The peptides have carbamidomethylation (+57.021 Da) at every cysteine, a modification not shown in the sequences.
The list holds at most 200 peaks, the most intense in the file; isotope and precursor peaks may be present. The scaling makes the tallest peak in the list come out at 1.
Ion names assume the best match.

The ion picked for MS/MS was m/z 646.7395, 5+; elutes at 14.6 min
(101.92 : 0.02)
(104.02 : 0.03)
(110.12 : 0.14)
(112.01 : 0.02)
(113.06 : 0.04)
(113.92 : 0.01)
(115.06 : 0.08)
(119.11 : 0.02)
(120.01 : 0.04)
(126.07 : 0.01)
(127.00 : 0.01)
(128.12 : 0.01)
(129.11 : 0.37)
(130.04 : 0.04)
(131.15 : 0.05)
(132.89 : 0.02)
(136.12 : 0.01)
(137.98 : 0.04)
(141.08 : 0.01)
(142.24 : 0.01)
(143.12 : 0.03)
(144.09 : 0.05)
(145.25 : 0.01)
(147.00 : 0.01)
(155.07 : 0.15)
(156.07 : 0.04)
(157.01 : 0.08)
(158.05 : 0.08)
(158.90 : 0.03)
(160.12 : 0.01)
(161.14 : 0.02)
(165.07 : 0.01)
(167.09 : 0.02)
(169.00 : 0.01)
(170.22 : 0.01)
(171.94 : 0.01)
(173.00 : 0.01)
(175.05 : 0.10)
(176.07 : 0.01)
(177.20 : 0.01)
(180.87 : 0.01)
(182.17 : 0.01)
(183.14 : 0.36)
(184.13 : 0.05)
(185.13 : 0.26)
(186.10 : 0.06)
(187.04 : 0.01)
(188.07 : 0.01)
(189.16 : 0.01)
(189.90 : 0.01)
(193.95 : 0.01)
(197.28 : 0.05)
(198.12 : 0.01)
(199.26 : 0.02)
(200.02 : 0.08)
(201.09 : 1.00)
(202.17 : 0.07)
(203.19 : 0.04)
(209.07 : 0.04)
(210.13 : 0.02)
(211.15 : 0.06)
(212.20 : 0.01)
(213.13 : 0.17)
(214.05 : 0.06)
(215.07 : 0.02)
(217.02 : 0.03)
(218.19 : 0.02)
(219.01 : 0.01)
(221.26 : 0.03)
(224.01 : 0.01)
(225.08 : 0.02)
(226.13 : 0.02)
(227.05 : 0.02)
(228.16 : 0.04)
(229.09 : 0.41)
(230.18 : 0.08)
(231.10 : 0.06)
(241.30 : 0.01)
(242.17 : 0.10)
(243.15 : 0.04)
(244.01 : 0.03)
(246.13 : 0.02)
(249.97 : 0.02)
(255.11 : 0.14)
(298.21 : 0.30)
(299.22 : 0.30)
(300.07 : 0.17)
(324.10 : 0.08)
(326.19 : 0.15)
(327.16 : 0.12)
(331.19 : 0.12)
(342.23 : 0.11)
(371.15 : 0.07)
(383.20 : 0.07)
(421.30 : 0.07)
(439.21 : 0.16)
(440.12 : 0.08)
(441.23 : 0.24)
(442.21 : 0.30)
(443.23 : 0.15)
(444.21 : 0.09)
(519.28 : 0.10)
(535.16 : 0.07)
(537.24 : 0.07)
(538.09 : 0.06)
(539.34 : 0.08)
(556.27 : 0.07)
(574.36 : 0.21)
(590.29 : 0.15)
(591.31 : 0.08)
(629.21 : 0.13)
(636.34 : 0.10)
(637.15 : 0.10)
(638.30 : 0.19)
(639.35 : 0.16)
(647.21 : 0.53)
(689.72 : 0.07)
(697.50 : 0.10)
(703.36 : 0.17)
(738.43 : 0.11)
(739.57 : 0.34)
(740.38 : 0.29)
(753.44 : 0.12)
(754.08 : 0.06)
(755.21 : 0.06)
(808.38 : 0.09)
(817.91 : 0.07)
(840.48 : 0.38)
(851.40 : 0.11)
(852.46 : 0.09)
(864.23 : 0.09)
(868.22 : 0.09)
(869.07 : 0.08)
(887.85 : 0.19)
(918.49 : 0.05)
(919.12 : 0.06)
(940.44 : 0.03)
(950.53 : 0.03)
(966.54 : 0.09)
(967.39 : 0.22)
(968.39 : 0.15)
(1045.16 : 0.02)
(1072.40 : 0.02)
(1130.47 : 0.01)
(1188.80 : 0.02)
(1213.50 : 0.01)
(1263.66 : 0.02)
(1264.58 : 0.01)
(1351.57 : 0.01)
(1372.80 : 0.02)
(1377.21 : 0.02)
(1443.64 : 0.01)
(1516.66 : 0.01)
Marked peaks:
| m/z | ion |
|---|---|
| 201.09 | a2 |
| 229.09 | b2 |
| 840.48 | y7 |
| 739.57 | b15-18^2 or y20^3 |
| 574.36 | y10^2 |
| 703.36 | y6 |
| 439.21 | b4-18 |
| 590.29 | y5 |
| 110.12 | H immonium |
| 342.23 | b3 |
| 519.28 | y4 |
| 175.05 | y1 |
| 868.22 | y15^2 |
| 157.01 | y1-18 |
| 324.10 | b3-18 |
| 211.15 | b2-18 |
| 918.49 | y16^2 |
| 228.16 | y2-18 |
| 104.02 | M immonium |
| 246.13 | y2 |
Interpretation: EVLDIAAGMIKPGVTTEEIDHAVHLACIAR (confidence 0.99)
Monoisotopic mass: 3228.6635 Da
Precursor error: -0.7 ppm
Bonds covered: 11 of 29

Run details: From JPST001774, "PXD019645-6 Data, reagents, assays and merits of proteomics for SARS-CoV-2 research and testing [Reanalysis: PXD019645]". The data also support Vero E6 genome annotation and spectral libraries for DIA and PRM assays of viral proteins. Proteins were subjected to digestion with trypsin. Acquisition was done on Orbitrap Fusion Lumos. Fragment tolerance: 0.5 m/z.